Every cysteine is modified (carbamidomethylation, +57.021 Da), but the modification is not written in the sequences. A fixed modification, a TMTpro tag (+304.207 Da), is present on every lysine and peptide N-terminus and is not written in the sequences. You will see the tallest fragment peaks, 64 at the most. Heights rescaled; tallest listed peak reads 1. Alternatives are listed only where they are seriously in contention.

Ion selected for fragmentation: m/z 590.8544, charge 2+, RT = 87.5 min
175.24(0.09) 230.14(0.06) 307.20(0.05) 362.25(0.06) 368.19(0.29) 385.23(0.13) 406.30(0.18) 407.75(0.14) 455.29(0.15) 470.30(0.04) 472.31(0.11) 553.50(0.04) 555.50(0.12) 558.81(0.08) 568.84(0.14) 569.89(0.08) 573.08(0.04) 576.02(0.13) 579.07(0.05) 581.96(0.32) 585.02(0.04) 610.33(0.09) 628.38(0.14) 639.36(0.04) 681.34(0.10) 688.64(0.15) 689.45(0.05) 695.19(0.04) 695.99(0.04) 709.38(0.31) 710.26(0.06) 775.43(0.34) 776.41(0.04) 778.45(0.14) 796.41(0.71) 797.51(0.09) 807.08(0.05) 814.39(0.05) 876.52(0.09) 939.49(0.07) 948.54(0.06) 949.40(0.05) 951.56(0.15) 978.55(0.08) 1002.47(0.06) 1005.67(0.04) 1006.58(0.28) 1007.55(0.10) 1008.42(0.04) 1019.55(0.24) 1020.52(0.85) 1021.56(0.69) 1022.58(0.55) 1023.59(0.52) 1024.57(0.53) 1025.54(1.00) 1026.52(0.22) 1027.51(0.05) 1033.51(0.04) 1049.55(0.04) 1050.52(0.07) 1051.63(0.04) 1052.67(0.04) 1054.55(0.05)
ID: TFGVSPLR
Confidence in the match: 99%
Next best: none in contention
Modifications: only the fixed ones; Molecular formula: C48[13C]7H90N12[15N]2O14; Calculated mass: 1179.6936 Da; Mass error: +0.5 ppm; Share of listed intensity explained: 34%; Backbone bonds with an ion: 6 of 7; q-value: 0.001; Protein's organism: Homo sapiens; Measured neutral mass: 1179.694 Da
Peak identities: 796.41 = b5; 775.43 = y7; 581.96 = parent-H2O 2+; 709.38 = b4; 368.19 = y3-NH3; 1006.58 = b7; 406.30 = b1; 455.29 = y4-NH3; 778.45 = b5-H2O; 628.38 = y6; 385.23 = y3; 472.31 = y4; 1007.55 = b7 iso1; 797.51 = b5 iso1; 610.33 = b3; 175.24 = y1; 978.55 = a7; 710.26 = b4 iso1; 776.41 = y7 iso1

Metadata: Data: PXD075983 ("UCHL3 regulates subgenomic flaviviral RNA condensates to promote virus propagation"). The origin of the sample is Homo sapiens. Sample conditions: strain: HEK293; material: streptavidin pulldown of cell lysate; extract: biotinylated proteins (BASU proximity labelling, streptavidin enrichment); mixed conditions: ZIKV sfRNA-BoxB or control RNA motif, Zika virus or mock infection. Protein digestion was performed with trypsin. Fragmentation by CID; spectra measured on Q Exactive HF. Fragment tolerance: 0.5 m/z.